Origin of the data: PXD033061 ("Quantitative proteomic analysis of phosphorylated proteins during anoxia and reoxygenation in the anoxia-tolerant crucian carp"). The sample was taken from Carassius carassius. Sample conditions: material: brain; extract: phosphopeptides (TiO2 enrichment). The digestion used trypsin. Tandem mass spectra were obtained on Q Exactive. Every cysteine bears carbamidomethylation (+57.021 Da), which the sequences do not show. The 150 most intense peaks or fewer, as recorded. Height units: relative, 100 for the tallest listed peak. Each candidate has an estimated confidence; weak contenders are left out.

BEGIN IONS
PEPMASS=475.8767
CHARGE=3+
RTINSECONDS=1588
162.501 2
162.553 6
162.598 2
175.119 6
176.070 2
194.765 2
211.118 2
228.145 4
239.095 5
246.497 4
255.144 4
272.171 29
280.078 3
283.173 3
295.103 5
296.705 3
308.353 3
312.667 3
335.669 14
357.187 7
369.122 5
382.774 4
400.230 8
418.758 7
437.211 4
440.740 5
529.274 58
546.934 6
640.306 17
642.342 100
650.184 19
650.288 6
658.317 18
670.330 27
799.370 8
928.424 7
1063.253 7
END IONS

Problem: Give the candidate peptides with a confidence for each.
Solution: {"AREPS[+79.9663]FEEQPR": "99%"}

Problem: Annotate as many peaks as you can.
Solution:
y4 529.274
y2 272.171
b6-H3PO4 670.330
y5 658.317
y5-H2O 640.306
b6-H3PO4^2+ 335.669
y3 400.230
b7-H3PO4 799.370
b3 357.187
b8-H3PO4 928.424
y1 175.119
b2 228.145
b4-NH3 437.211
y2-NH3 255.144
b2-NH3 211.118

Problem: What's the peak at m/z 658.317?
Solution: Identity of m/z 658.317: y5 - the last 5 residues (EEQPR), charge 1+.

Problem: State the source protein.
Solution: Drebrin-like protein isoform X1 (LOC113070995, A0A6P6MUV3, Carassius auratus), residues 346 to 356 (shared; other genes: 1).